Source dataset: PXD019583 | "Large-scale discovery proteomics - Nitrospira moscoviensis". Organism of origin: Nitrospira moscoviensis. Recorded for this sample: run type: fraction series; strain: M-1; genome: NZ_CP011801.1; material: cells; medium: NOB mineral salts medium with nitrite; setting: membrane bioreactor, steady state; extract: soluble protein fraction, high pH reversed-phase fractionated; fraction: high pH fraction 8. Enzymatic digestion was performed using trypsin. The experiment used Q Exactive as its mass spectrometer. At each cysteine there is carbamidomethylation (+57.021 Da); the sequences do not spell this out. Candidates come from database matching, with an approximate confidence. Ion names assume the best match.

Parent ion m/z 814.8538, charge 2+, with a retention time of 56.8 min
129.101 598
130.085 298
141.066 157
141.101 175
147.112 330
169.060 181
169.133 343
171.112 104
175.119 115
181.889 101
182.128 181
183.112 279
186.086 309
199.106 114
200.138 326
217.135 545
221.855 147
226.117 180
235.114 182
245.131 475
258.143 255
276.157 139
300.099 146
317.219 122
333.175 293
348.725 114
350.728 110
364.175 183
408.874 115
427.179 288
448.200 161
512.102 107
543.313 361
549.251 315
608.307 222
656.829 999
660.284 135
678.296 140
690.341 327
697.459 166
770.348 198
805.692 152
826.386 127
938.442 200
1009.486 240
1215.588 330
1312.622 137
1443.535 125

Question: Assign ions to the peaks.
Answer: y1-H2O 129.101 | y1-NH3 130.085 | y1 147.112 | b2-NH3 169.060 | b2 186.086 | y2-H2O 258.143 | y2 276.157 | b3-NH3 300.099 | y4 448.200 | y5 549.251 | y6-H2O 660.284 | y6 678.296 | y14-H2O++ 770.348 | y8 938.442 | y9 1009.486

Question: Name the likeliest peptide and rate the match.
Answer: ANMDTSALFETGDEK, probability 0.99

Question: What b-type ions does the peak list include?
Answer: b2.

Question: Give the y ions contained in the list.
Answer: y1, y2, y4, y5, y6, y8 and y9.

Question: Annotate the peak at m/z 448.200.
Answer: m/z 448.200 is identified as y4, representing the last 4 residues (GDEK), charge 1+.

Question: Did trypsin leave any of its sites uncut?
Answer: No missed sites.